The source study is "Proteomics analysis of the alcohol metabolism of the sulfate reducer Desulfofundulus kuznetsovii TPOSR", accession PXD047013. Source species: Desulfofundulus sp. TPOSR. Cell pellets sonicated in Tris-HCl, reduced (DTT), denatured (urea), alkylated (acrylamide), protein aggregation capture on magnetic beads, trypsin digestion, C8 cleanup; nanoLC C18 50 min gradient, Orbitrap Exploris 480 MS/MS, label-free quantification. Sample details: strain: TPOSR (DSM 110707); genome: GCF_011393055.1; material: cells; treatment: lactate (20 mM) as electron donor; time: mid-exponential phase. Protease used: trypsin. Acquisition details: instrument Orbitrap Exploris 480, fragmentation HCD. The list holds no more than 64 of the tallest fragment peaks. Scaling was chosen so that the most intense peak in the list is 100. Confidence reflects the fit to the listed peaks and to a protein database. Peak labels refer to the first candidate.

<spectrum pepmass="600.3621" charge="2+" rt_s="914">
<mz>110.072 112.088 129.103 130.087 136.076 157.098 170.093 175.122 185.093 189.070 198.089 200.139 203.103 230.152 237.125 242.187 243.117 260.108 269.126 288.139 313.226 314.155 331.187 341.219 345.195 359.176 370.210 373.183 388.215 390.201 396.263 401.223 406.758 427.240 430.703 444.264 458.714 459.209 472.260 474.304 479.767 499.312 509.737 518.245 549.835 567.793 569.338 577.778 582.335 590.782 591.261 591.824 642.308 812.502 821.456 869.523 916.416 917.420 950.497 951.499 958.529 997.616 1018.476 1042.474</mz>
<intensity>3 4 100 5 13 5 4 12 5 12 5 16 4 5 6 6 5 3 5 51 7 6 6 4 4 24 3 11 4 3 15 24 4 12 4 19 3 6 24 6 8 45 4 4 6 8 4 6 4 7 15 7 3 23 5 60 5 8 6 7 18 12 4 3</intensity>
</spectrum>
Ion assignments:
y1: 175.12
y4: 474.30
y7: 812.50
y7++: 406.76
y8: 869.52
y9: 997.62
y9++: 499.31
y10++: 549.84
b2: 203.10
b4: 388.22
b2-H2O: 185.09
b4-H2O: 370.21
imm. R-NH3: 112.09
Candidate sequences:
1. TTKGPQILVSR (99%)
Formula: C52H94N16O16; Monoisotopic mass: 1198.7034 Da; Error: +5.2 ppm; Backbone bonds with an ion: 6 of 10